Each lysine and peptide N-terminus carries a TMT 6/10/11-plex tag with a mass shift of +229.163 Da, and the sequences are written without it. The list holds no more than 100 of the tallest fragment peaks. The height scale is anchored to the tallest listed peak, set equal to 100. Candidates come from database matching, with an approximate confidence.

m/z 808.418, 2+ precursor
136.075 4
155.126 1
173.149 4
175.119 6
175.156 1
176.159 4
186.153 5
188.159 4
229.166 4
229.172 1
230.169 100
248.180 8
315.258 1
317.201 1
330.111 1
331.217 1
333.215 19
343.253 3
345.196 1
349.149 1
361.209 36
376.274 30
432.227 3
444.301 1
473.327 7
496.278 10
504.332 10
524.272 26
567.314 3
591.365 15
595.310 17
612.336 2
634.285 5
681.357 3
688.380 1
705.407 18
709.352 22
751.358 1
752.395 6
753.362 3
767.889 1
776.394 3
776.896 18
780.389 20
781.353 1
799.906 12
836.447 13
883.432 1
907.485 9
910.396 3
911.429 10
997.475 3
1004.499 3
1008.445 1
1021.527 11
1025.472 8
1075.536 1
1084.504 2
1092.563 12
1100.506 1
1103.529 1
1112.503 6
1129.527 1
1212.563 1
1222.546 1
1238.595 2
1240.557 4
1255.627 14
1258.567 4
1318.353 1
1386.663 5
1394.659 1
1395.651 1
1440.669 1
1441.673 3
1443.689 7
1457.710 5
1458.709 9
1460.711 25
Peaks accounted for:
y1: 376.274
y2: 504.332
y3: 591.365
y4: 705.407
y5: 836.447
y6: 907.485
y7: 1021.527
y8: 1092.563
y9: 1255.627
b1: 361.209
b2: 524.272
b3: 595.310
b4: 709.352
b5: 780.389
b6: 911.429
b7: 1025.472
b8: 1112.503
b9: 1240.557
y4-NH3: 688.380
y7-NH3: 1004.499
y8-NH3: 1075.536
y9-NH3: 1238.595
b7-NH3: 1008.445
b9-H2O: 1222.546
a1: 333.215
a2: 496.278
a3: 567.314
a4: 681.357
a5: 752.395
a6: 883.432
a7: 997.475
a8: 1084.504
a9: 1212.563
p-NH3++: 799.906
internal YAN: 349.149
immonium Y: 136.075
cleaved tag: 230.169
Peptide call: MYANAMNSQK
Reliability: secure, 99%
Mods: only the fixed ones
Intensity explained: 74%
Cleavages seen: 9 of 9
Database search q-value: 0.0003
Taxon: Drosophila melanogaster
Measured neutral mass: 1614.821 Da
Residues whose order the peaks leave open: none

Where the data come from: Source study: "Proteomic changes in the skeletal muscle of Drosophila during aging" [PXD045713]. The sample under study is from Drosophila melanogaster. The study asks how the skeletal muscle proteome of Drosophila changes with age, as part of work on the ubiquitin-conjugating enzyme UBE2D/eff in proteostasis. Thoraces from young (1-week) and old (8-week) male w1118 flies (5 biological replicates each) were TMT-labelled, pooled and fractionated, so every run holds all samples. Sample details: run type: fraction series; strain: w1118; material: thorax (skeletal muscle), male; mixed conditions: age 1 week and 8 weeks; fraction: 3. The proteins had been digested by trypsin. The peptide ions were fragmented by HCD; the mass spectrometer was Orbitrap Fusion.